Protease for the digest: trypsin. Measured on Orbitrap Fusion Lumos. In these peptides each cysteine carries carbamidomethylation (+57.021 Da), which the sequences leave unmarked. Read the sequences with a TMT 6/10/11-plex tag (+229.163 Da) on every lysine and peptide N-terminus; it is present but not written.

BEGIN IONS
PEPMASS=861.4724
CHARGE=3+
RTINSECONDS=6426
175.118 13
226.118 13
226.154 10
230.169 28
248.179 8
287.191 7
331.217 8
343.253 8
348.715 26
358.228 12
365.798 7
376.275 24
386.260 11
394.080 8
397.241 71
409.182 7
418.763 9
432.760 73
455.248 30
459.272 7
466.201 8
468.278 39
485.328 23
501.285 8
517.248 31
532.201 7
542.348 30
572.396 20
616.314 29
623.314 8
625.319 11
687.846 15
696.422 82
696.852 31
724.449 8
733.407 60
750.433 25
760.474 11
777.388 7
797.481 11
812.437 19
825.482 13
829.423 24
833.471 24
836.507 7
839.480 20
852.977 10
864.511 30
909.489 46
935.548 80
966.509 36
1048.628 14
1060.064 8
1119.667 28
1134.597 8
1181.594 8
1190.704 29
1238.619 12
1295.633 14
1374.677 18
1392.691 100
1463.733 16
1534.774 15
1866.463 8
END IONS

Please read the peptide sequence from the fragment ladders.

Charge 3+ and m/z 861.4724 put the neutral mass of the precursor at 2581.395 Da.

y ladder (C-terminus first), start = water + proton (19.018):
y1 175.118: +156.100 = R
y? 517.248: +342.130 = a gap, left open
y? 616.314: +99.066 = V
y? 812.437: +196.123 = maybe P + V; order not shown
y? 909.489: +97.052 = P
y? 966.509: +57.020 = G
y? 1181.594: +215.085 = maybe N + T, or Q + S; order not shown
y? 1238.619: +57.025 = G
y? 1295.633: +57.014 = G
y? 1392.691: +97.058 = P
y? 1463.733: +71.042 = A
y? 1534.774: +71.041 = A
Intact peptide (MH+) less the final y ion: 1047.63 = a gap, left open

b ladder from the N-terminus, baseline proton = 1.007:
b1 287.191: +286.184 = G with the terminal +229.16
b2 386.260: +99.069 = V
b3 485.328: +99.068 = V
b4 542.348: +57.020 = G
b6 696.422: +154.074 = maybe G + P; order not shown
b8 864.511: +168.089 = maybe A + P; order not shown
b9 935.548: +71.037 = A
b10 1048.628: +113.080 = L/I
b11 1119.667: +71.039 = A
b12 1190.704: +71.037 = A

These singly charged ions give only part of the sequence: GVVG{154.074}{168.089}ALAAPGG{215.085}GP{196.123}V{342.130}R. L stands for leucine or isoleucine, which have the same mass.

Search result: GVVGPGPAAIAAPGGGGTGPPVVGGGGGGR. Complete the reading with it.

The gap of 154.074 is PG, calculated 154.074.
The gap of 168.089 is PA, calculated 168.090.
The gap of 215.085 is GGT, calculated 215.091.
The gap of 196.123 is PV, calculated 196.121.
The gap of 342.130 is GGGGGG, calculated 342.129.
Total: 2581.393 Da calculated, 2581.395 Da from the precursor.

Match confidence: very high
Assigned peaks: 175.12 (y(1)), 517.25 (y(7)), 616.31 (y(8)), 812.44 (y(10)), 909.49 (y(11)), 455.25 (y(11) 2+), 966.51 (y(12)), 1181.59 (y(15)), 1238.62 (y(16)), 1295.63 (y(17)), 1392.69 (y(18)), 696.85 (y(18) 2+), 1463.73 (y(19)), 1534.77 (y(20)), 287.19 (b(1)), 386.26 (b(2)), 485.33 (b(3)), 542.35 (b(4)), 696.42 (b(6)), 864.51 (b(8)), 935.55 (b(9)), 1048.63 (b(10)), 1119.67 (b(11)), 1190.70 (b(12)), 1374.68 (y(18)-H2O), 687.85 (y(18)-H2O 2+), 226.12 (int GPA), 230.17 (cleaved tag)